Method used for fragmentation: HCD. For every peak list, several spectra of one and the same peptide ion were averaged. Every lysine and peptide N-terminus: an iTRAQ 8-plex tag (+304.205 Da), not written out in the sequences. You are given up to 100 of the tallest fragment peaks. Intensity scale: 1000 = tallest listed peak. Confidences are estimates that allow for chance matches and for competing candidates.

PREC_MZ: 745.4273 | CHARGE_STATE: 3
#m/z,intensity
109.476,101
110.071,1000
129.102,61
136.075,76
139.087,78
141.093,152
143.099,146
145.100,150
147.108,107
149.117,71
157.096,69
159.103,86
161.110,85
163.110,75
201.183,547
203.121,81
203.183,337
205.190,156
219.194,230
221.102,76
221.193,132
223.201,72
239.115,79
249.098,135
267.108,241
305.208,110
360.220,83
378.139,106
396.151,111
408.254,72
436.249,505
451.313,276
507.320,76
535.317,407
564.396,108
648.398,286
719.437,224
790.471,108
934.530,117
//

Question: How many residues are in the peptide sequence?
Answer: Residues: 15.

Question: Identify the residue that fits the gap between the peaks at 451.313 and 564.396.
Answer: The observed gap, 113.083, agrees with the residue mass of leucine or isoleucine (L/I), 113.084.

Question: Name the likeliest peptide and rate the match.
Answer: MVLAASGVEHEELLK
Estimated confidence: 99%
Other possibilities: none

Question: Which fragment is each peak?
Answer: 110.07 [imm H] | 436.25 [b1] | 535.32 [b2] | 648.40 [b3] | 451.31 [y1] | 267.11 [internal EH] | 719.44 [b4] | 249.10 [internal EH-H2O] | 934.53 [b7] | 396.15 [internal EHE] | 305.21 [intact tag] | 564.40 [y2] | 790.47 [b5] | 378.14 [internal EHE-H2O] | 239.12 [internal EH-CO] | 507.32 [a2] | 408.25 [a1] | 157.10 [internal GV] | 129.10 [internal GV-CO]

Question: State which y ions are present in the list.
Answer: y1 and y2.

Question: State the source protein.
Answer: Probable mitochondrial-processing peptidase subunit alpha-1, mitochondrial (MPPalpha1, Q9ZU25), residues 258 to 272.

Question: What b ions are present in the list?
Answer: b1, b2, b3, b4, b5 and b7.

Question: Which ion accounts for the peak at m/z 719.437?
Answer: The peak at m/z 719.437 comes from b4, that is, the first 4 residues (MVLA), charge 1+.